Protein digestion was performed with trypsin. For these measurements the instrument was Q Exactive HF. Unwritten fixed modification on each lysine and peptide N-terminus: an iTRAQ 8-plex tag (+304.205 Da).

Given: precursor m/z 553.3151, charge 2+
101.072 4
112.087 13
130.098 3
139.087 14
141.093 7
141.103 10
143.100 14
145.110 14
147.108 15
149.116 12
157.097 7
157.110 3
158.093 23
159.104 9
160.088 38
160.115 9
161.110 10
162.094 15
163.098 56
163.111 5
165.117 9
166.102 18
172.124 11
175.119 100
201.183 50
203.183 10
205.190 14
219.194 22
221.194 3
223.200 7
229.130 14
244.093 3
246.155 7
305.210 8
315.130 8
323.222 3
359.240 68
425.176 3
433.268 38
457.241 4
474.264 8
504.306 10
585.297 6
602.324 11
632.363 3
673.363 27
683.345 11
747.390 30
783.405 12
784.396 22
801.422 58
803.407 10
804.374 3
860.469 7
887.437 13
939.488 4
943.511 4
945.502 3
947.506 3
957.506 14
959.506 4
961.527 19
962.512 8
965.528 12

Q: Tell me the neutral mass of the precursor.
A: 1104.616 Da, the result of (m/z minus 1.00728) times 2.

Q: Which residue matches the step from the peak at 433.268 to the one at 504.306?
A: Measured gap 71.038 versus residue mass 71.037: a match to alanine (A).

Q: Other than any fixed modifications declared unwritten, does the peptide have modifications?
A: The answer is no.

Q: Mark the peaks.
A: y(1) +R = 175.119 | y(2) +A = 246.155 | y(3) +L = 359.240 | y(4) +D = 474.264 | y(5) +Q = 602.324 | y(6) +A = 673.363 | b(1) +Q = 433.268 | b(2) +A = 504.306 | b(3) +Q = 632.363 | b(4) +D = 747.390 | b(5) +L = 860.469 | y(1)-NH3 = 158.093 | y(2)-NH3 = 229.130 | y(4)-NH3 = 457.241 | y(5)-NH3 = 585.297 | int(AQD) = 315.130 | immonium Q = 101.072 | immonium R-NH3 = 112.087 | intact tag = 305.210

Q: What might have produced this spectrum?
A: QAQDLAR
Chance of being right: 99%